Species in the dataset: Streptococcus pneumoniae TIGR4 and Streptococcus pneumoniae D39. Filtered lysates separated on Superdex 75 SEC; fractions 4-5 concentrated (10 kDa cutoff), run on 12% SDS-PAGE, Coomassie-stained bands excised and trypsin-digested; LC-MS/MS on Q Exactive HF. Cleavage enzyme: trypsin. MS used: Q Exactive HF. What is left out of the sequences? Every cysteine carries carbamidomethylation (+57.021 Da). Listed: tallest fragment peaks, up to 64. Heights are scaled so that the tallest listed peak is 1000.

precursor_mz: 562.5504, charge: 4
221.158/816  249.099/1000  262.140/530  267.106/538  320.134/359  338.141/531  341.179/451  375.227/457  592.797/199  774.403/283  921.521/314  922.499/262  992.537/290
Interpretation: EHAPDKIVLDHAFGQTILDK (very likely, 90%)
PTMs: none; Formula: C101H159N27O31; Calculated mass: 2246.1695 Da; Precursor mass error: +1.3 ppm; Explained intensity: 74%; Source protein: Iron-compound ABC transporter, iron compound-binding protein (SPD_0915, A0A0H2ZRN8); Taxon: Streptococcus pneumoniae
Assigned peaks: 249.099 b2-H2O, 262.140 y2, 267.106 b2, 320.134 b3-H2O, 338.141 b3, 341.179 int(PDK), 375.227 y3, 921.521 y8, 992.537 y9